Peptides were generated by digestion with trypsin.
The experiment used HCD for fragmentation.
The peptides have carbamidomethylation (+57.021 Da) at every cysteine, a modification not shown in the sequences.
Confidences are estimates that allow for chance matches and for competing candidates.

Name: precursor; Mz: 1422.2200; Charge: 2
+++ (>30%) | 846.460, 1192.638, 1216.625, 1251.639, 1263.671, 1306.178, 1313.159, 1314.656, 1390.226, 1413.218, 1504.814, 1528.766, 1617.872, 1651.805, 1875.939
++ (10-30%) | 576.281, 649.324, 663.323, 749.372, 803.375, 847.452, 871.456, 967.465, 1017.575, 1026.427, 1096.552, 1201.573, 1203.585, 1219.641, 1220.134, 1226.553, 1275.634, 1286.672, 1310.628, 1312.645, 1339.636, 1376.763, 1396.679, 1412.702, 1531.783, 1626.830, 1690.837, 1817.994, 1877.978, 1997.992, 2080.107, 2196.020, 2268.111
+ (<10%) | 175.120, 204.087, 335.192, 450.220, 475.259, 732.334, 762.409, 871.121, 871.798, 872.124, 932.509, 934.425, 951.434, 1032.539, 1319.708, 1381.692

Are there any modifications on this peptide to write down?
Yes. To report: oxidation on M8.

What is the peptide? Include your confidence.
NLNPHSTM(+15.99)DSILGALAPYAVLSSSNVR
Estimated confidence: secure
Competing matches: nothing close

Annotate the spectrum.
175.120 = y1+, 475.259 = y4+, 576.281 = b5+, 649.324 = y6+, 663.323 = b6+, 762.409 = y7+, 932.509 = y9+, 1026.427 = b9+, 1192.638 = y11+, 1219.641 = y24-CH4SO++, 1220.134 = y24-CH4SO++ isotope, 1226.553 = b11+, 1251.639 = y24++, 1263.671 = y12+, 1275.634 = b12-CH4SO+, 1339.636 = b12+, 1376.763 = y13+, 1390.226 = precursor-CH4SO++, 1396.679 = b13+, 1413.218 = precursor-H2O++, 1504.814 = y15+, 1617.872 = y16+, 1651.805 = b16+, 1817.994 = y18+, 2080.107 = y20+, 2268.111 = y22+

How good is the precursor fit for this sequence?
We calculate m/z 1422.2214, so the error is -1.0 ppm.

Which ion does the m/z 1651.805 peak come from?
The ion at m/z 1651.805 is b16+, corresponding to the first 16 residues (NLNPHSTMDSILGALA), charge 1+.